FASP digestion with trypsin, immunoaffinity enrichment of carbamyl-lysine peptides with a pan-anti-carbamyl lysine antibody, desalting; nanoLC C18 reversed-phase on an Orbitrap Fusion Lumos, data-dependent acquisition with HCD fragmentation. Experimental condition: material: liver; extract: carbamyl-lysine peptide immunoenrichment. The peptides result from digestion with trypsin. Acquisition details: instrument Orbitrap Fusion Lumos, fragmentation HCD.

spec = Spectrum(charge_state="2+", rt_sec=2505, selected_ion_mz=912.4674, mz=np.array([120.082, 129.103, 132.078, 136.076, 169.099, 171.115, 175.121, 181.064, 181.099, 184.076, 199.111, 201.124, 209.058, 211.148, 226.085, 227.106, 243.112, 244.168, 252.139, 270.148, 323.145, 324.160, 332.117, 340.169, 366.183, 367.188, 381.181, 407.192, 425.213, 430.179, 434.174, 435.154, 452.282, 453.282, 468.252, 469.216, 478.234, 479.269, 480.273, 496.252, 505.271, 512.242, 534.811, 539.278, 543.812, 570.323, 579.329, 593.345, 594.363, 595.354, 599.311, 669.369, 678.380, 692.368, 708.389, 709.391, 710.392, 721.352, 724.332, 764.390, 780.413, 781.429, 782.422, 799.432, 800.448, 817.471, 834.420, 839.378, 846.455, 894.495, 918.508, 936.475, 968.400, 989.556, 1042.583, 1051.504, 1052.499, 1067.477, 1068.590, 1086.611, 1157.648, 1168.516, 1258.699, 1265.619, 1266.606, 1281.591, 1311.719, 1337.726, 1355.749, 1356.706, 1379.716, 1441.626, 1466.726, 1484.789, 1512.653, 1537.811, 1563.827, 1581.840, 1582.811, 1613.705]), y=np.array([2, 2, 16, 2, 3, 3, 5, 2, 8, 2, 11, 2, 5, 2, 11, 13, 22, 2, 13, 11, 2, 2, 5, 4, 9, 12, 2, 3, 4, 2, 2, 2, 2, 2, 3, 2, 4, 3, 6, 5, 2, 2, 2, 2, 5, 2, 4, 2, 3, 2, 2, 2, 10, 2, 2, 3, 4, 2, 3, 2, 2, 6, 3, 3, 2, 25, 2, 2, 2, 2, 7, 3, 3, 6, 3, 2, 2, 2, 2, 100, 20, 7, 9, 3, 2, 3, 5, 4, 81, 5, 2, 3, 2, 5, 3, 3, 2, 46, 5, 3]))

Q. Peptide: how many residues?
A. Number of residues: 17.

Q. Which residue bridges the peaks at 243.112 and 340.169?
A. Peak-to-peak difference 97.057; matches proline (P), residue mass 97.053.

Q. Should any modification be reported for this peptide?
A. No modifications to list.

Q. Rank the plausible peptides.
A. {"NQPEPTAPATPMTSLLR": "almost certain"}

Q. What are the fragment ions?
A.
y10 1086.611
y13 1355.749
y15 1581.840
y7 817.471
b2 243.112
y11 1157.648
int PTA-H2O 252.139
int PE 227.106
int PT 199.111
b2-NH3 226.085
int PTA 270.148
y13²⁺ 678.380
y12 1258.699
int PT-H2O 181.099
y9 989.556
y14 1484.789
y1 175.121
y10²⁺ 543.812
b3 340.169
y11²⁺ 579.329
y15-H2O²⁺ 782.422
int PT-CO 171.115
int AP 169.099
y16-H2O²⁺ 846.455
y10-H2O 1068.590
y7-NH3 800.448
y11-H2O²⁺ 570.323
y15-H2O 1563.827
int PEP 324.160
y13-H2O²⁺ 669.369
int SL 201.124

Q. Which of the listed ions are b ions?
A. b2 and b3.

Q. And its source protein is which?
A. Sodium- and chloride-dependent GABA transporter 2 (Slc6a13, P31649), residues 578 to 594.

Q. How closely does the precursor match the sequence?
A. Compared with the calculated m/z (912.4696), the error amounts to -2.5 ppm.